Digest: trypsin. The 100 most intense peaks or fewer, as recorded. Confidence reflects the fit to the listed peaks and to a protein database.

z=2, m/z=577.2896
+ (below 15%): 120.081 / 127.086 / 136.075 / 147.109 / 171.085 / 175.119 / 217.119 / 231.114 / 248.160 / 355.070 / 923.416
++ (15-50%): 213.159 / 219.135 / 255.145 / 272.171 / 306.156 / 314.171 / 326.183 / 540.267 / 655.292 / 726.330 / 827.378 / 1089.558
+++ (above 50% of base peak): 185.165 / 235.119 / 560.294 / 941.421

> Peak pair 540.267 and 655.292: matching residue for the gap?
Between the peaks lies a gap of 115.025, matching aspartate (D), for which the residue mass is 115.027.

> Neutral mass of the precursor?
Take the m/z, subtract 1.00728, multiply what remains by 2, and you get 1152.565 Da.

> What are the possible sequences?
IVNTADYETK (confidence 99%)

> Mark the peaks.
mz,ion
136.075,immonium Y
185.165,a2
213.159,b2
248.160,y2
540.267,y4
655.292,y5
726.330,y6
827.378,y7
923.416,y8-18
941.421,y8

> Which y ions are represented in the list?
y2, y4, y5, y6, y7 and y8.

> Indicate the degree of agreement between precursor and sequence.
The calculated value is m/z 577.2904, and the resulting error is -1.4 ppm.

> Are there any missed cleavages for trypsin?
Missed sites: 0.

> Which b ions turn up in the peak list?
b2.